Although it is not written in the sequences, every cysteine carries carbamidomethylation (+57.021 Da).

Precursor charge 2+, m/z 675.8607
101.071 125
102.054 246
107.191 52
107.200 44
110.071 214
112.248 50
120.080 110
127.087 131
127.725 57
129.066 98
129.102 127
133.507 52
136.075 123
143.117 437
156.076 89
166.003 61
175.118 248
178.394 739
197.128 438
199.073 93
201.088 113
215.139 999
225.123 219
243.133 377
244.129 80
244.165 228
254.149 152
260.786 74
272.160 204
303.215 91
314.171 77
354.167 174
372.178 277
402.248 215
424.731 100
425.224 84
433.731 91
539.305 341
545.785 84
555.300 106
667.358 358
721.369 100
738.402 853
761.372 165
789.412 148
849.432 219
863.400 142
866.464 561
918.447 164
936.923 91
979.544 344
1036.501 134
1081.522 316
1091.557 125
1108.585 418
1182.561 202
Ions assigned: immonium Q at 101.071, a1 at 102.054, immonium H at 110.071, y1 at 175.118, a2 at 215.139, b2-18 at 225.123, b2 at 243.133, b3-18 at 354.167, b3 at 372.178, y3 at 402.248, y7-17(2+) at 425.224, y7(2+) at 433.731, y4 at 539.305, y9-18(2+) at 545.785, y5 at 667.358, y6-17 at 721.369, y6 at 738.402, y7-17 at 849.432, y7 at 866.464, y8 at 979.544, y9-17 at 1091.557, y9 at 1108.585
Candidate peptides:
1. EIELQAQHNLR	99%
Formula: C57H95N19O19
Precursor mass error: +1.2 ppm
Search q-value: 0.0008
Precursor neutral mass: 1349.707 Da
Termini: one end was not made by the enzyme
Residues whose order the peaks leave open: E1-I2, N9-L10

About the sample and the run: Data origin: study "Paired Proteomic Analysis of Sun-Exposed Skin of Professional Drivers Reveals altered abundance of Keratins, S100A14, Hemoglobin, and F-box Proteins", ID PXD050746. Sampled organism(s): Homo sapiens. Experimental condition: material: facial skin (microdermabrasion sample). Protease for the digest: trypsin. Recorded with HCD fragmentation (instrument: Orbitrap Fusion Lumos).